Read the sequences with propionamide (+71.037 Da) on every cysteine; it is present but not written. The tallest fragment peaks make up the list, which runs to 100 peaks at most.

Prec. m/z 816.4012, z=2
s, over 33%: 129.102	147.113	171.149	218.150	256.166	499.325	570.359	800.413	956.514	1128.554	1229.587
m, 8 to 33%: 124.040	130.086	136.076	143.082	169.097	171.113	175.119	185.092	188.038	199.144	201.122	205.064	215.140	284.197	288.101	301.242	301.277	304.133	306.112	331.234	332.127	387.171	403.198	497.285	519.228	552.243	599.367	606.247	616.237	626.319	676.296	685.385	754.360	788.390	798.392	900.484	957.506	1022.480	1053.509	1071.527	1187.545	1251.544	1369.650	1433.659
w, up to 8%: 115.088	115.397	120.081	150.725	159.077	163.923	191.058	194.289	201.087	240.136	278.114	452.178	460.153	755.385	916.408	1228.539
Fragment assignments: y1 +K (147.113), y2 +A (218.150), y3 +L (331.234), y5 +PA (499.325), y6 +A (570.359), y7 +D (685.385), y8 +N[+0.9840] (800.413), y10 +GV (956.514), y11 +D (1071.527), y12 +G (1128.554), y13 +T (1229.587), y15 +GM[+15.9949] (1433.659), b2 +VV (199.144), b3 +G (256.166), b4 +M[+15.9949] (403.198), b7 +TGD (676.296), y1-H2O (129.102), y1-NH3 (130.086), y2-NH3 (201.122), y11-H2O (1053.509), y15-CH4SO (1369.650), a2 (171.149), int(TG) (159.077), int(AP) (169.097), int(GM[+15.9949]) (205.064), int(APA) (240.136), int(GM[+15.9949]T-H2O) (288.101), int(VGM[+15.9949]) (304.133), int(GM[+15.9949]T) (306.112)
Possible sequences:
1) VVGM[+15.9949]TGDGVN[+0.9840]DAPALAK, probability 0.99
Modifications: oxidation on M4 and deamidation on N10 | Elemental formula: C68H114N18O26S | Calculated monoisotopic mass: 1630.7872 Da | Explained intensity: 63% | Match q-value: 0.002 | Source protein: Plasma membrane ATPase (PANT1444_LOCUS19068, A0A7S0I0Q1) | Location: 587-603 | Observed mass: 1630.788 Da | Order taken from the database: G8-V9, P13-A14

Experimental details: Sample details: method: Q Exactive HF. Proteins were proteolysed with trypsin. These are HCD spectra.